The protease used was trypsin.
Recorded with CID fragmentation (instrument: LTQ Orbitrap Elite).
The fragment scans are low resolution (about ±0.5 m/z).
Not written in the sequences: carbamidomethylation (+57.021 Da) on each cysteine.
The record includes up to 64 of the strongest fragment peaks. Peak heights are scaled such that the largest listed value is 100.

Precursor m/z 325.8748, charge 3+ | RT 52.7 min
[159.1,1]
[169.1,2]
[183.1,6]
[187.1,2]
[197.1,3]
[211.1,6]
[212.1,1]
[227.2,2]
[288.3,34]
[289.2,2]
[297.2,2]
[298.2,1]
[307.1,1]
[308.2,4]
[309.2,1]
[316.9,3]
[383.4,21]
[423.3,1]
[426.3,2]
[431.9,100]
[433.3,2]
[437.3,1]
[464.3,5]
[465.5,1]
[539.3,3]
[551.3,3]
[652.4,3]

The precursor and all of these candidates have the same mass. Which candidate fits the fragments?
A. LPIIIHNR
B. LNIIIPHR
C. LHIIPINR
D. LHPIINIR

The peptide is LPIIIHNR (A). The counts of b and y ions that match are 8 for A, 1 for B, 4 for C and 2 for D.

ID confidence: 99%
What each peak is: 183.1 [a2], 211.1 [b2], 288.3 [y7(3+)], 383.4 [y6(2+)], 426.3 [y3], 431.9 [y7(2+)], 437.3 [b4], 539.3 [y4], 652.4 [y5]